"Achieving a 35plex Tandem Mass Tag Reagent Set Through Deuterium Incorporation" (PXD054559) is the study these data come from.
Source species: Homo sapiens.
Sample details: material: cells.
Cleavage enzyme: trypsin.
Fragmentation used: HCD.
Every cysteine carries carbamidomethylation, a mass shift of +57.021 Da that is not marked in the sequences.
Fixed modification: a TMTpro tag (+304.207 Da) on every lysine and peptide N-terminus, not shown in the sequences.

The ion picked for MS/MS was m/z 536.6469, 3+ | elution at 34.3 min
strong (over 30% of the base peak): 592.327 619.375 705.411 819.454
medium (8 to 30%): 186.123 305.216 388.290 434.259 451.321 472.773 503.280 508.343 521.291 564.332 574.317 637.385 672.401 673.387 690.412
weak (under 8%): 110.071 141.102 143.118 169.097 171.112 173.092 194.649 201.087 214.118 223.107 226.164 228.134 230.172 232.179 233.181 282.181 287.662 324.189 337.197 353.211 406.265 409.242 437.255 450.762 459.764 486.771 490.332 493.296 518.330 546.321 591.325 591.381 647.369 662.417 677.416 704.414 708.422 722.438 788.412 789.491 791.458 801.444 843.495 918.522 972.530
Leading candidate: ESAINVAE(-h2o)GK (favoured)
Observed mass: 1606.919 Da
Matched peaks: VA-CO internal 143.118, VA internal 171.112, NV-CO internal 186.123, NV internal 214.118, y_1++ 226.164, IN internal 228.134, intact tag 305.216, y_4-NH3++ 337.197, a_1+ 406.265, b_1+ 434.259, y_1+ 451.321, y_2-H2O+ 490.332, a_2+ 493.296, b_2-H2O+ 503.280, y_2+ 508.343, b_2+ 521.291, a_3+ 564.332, b_3-H2O+ 574.317, b_3+ 592.327, y_3+ 619.375, y_4-H2O+ 672.401, y_4-NH3+ 673.387, a_4+ 677.416, y_4+ 690.412, b_4+ 705.411, a_5+ 791.458, b_5-H2O+ 801.444, b_5+ 819.454, b_6+ 918.522, b_7-NH3+ 972.530